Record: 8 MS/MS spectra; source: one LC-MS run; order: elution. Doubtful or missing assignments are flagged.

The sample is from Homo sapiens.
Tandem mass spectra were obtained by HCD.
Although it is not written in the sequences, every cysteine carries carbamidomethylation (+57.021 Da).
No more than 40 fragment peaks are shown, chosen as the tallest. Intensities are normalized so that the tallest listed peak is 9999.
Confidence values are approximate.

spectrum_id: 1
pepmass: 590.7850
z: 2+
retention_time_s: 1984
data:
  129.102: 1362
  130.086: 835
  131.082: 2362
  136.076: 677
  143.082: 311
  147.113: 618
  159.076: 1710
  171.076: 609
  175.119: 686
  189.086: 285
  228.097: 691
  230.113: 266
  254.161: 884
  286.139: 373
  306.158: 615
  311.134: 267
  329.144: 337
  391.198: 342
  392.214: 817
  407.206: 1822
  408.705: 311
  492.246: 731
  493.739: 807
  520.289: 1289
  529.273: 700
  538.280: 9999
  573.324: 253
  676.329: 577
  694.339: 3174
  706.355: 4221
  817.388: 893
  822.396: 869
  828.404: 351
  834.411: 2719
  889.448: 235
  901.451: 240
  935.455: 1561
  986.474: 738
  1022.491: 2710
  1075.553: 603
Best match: SASTQDALTMR - high
Matched intensity: 47%
Bond coverage: 8 of 10
Interpreted peaks: 706.355 y(6), 834.411 y(7), 1022.491 y(9), 131.082 a(2), 407.206 y(3), 159.076 b(2), 935.455 y(8), 520.289 y(4), 817.388 y(7)-NH3, 228.097 b(3)-H2O, 175.119 y(1), 306.158 y(2), 171.076 int. ST-H2O, 329.144 b(4)-H2O, 408.705 y(7)-H2O²⁺, 189.086 int. ST, 230.113 int. TQ

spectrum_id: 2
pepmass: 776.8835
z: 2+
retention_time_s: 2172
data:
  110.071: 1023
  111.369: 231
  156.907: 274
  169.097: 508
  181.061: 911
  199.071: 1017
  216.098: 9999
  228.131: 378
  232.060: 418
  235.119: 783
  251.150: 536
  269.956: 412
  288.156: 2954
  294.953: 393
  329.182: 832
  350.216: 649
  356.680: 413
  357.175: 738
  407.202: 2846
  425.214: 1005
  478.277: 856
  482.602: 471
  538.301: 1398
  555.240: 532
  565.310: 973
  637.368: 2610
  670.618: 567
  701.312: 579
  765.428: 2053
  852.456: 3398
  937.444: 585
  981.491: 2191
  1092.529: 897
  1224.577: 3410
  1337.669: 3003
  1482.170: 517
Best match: SQLDQESGAVIHPAT - high
Matched intensity: 85%
Bond coverage: 9 of 14
Interpreted peaks: 216.098 b(2), 1224.577 y(12), 852.456 y(9), 1337.669 y(13), 288.156 y(3), 407.202 y(4)-H2O, 637.368 y(6), 981.491 y(10), 765.428 y(8), 538.301 y(5), 110.071 Imm-H, 199.071 b(2)-NH3, 425.214 y(4), 1092.529 y(11)-NH3, 329.182 b(3), 235.119 int. HP, 357.175 int. QLD, 350.216 int. VIH, 701.312 b(6), 251.150 int. IH, 555.240 b(5)-NH3, 169.097 int. PA

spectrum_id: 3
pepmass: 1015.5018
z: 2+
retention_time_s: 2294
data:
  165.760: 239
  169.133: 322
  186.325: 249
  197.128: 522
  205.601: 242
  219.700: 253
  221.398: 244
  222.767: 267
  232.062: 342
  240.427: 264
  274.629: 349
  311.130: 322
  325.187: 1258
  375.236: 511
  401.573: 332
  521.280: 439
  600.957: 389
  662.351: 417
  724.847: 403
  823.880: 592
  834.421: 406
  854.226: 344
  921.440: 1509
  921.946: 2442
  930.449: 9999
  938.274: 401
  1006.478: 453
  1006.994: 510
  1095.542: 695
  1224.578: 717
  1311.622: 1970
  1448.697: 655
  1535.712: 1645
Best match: AVPVQSHSENFTAATDLSR - high
Matched intensity: 84%
Bond coverage: 9 of 18
Interpreted peaks: 930.449 y(17)²⁺, 921.946 y(17)-NH3²⁺, 1311.622 y(12), 1535.712 y(14), 921.440 y(17)-H2O²⁺, 325.187 int. PVQ, 1224.578 y(11), 1095.542 y(10), 1448.697 y(13), 823.880 y(15)-NH3²⁺, 197.128 int. VP, 375.236 y(3), 1006.994 p-NH3²⁺, 1006.478 p-H2O²⁺, 662.351 y(6), 834.421 y(8), 724.847 y(13)²⁺, 169.133 int. VP-CO

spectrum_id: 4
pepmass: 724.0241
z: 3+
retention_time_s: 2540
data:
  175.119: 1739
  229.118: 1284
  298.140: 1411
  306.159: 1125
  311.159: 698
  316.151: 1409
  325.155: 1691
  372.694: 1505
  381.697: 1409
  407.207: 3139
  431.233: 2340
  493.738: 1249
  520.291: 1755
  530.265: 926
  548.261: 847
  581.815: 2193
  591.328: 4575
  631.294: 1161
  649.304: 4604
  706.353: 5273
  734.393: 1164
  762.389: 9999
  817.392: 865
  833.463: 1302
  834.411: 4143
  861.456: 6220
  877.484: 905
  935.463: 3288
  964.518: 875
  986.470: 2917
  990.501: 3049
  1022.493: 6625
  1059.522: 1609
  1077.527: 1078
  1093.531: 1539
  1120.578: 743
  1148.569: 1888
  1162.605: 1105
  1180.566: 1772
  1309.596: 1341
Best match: RYNNTLVESASTQDALTMR - high
Matched intensity: 88%
Bond coverage: 15 of 18
Interpreted peaks: 762.389 b(6), 1022.493 y(9), 861.456 b(7), 706.353 y(6), 649.304 b(5), 591.328 y(5), 834.411 y(7), 935.463 y(8), 407.207 y(3), 990.501 b(8), 431.233 b(7)²⁺, 1148.569 b(10), 1180.566 y(11), 520.291 y(4), 175.119 y(1), 325.155 b(5)²⁺, 1059.522 b(9)-H2O, 1093.531 y(10), 372.694 b(6)-H2O²⁺, 316.151 b(5)-H2O²⁺, 381.697 b(6)²⁺, 1309.596 y(12), 833.463 a(7), 229.118 int. VE, 734.393 a(6), 631.294 b(5)-H2O, 306.159 y(2), 1077.527 b(9), 530.265 b(9)-H2O²⁺, 817.392 y(7)-NH3, 548.261 b(4), 1120.578 a(10)

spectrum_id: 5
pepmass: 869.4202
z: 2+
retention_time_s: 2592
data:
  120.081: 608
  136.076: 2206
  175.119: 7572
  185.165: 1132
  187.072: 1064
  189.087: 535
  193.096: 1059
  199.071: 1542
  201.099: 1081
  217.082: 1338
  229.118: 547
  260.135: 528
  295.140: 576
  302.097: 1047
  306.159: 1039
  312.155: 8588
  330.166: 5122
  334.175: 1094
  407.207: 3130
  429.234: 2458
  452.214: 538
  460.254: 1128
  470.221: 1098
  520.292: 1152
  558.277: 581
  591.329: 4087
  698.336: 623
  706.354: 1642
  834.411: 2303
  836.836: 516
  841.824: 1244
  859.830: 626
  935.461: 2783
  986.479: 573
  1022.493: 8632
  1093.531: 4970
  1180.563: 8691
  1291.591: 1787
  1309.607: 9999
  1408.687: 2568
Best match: N[Deamidated]TLVESASTQDALTMR - high
Matched intensity: 82%
Bond coverage: 14 of 15
Interpreted peaks: 1309.607 y(12), 1180.563 y(11), 1022.493 y(9), 312.155 b(3)-H2O, 175.119 y(1), 330.166 b(3), 1093.531 y(10), 591.329 y(5), 407.207 y(3), 935.461 y(8), 429.234 b(4), 834.411 y(7), 1291.591 y(12)-H2O, 706.354 y(6), 199.071 b(2)-H2O, 217.082 b(2), 520.292 y(4), 187.072 int. DA, 306.159 y(2), 698.336 b(7)-H2O, 558.277 b(5), 229.118 int. VE, 189.087 a(2)

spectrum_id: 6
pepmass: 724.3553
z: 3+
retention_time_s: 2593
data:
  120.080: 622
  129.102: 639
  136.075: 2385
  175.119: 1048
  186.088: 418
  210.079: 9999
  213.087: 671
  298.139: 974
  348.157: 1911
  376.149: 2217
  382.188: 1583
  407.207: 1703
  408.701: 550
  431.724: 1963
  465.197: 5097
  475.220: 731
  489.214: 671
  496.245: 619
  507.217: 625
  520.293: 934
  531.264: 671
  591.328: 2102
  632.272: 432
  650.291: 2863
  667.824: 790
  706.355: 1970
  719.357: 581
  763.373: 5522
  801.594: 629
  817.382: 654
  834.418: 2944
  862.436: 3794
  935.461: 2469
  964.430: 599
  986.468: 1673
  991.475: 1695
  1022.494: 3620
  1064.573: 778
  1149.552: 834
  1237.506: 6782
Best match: RYNN[Deamidated]TLVESASTQDALTMR - low or RYN[Deamidated]NTLVESASTQDALTMR - low
The doubt is over which residue is modified.
Interpreted peaks for the first candidate: 763.373 b(6), 862.436 b(7), 1022.494 y(9), 834.418 y(7), 650.291 b(5), 935.461 y(8), 136.075 Imm-Y, 591.328 y(5), 706.355 y(6), 431.724 b(7)²⁺, 407.207 y(3), 991.475 b(8), 382.188 b(6)²⁺, 175.119 y(1), 520.293 y(4), 1149.552 b(10), 817.382 y(7)-NH3, 496.245 b(8)²⁺, 408.701 y(7)-H2O²⁺, 632.272 b(5)-H2O

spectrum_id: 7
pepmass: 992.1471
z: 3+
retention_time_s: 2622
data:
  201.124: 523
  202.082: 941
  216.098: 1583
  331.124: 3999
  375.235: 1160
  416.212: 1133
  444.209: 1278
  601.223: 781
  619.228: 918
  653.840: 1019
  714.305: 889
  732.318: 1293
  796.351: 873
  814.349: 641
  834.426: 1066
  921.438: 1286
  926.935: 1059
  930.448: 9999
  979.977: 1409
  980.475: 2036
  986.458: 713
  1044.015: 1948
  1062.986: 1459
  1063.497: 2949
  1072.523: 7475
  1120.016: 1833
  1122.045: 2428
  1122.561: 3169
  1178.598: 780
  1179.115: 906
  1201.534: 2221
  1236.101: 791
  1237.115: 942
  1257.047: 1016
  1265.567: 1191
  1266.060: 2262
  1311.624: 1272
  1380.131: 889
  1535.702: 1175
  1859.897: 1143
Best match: SNSSQDLVGGAVPVQSHSENFTAATDLSR - fairly high
Matched intensity: 72%
Bond coverage: 12 of 28
Interpreted peaks: 930.448 y(17)²⁺, 1072.523 y(21)²⁺, 331.124 int. SQD, 1063.497 y(21)-H2O²⁺, 1122.045 y(22)²⁺, 980.475 y(18)²⁺ M+1, 1044.015 y(20)²⁺, 216.098 int. SQ, 979.977 y(18)²⁺, 732.318 b(7), 921.438 y(17)-H2O²⁺, 444.209 int. SQDL, 1311.624 y(12), 1535.702 y(14), 375.235 y(3), 1859.897 y(17), 834.426 y(8), 202.082 b(2), 619.228 b(6), 714.305 b(7)-H2O, 1236.101 y(24)²⁺, 601.223 b(6)-H2O, 1178.598 y(23)²⁺, 986.458 p-NH3³⁺, 814.349 b(8)-NH3, 201.124 int. LS

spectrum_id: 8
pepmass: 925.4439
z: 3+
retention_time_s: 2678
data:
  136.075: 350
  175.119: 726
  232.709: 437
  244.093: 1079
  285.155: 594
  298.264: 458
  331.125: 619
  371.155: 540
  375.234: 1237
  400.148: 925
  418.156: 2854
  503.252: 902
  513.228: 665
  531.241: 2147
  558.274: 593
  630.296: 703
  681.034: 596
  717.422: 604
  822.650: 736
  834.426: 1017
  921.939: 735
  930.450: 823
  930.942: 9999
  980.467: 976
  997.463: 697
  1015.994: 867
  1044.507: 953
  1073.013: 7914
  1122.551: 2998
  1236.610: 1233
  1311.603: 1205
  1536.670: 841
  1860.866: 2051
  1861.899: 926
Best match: SSQDLVGGAVPVQ[Deamidated]SHSENFTAATDLSR - medium or SSQDLVGGAVPVQSHSEN[Deamidated]FTAATDLSR - very low
The doubt is over which residue is modified.
Interpreted peaks for the first candidate: 930.942 y(17)²⁺, 1073.013 y(21)²⁺, 1122.551 y(22)²⁺, 418.156 b(4), 531.241 b(5), 1860.866 y(17), 375.234 y(3), 1236.610 y(24)²⁺, 1311.603 y(12), 244.093 int. QD, 834.426 y(8), 980.467 y(18)²⁺, 1044.507 y(20)²⁺, 400.148 b(4)-H2O, 1015.994 y(19)²⁺, 921.939 y(17)-H2O²⁺, 175.119 y(1), 513.228 b(5)-H2O, 331.125 int. SQD, 285.155 int. VGGA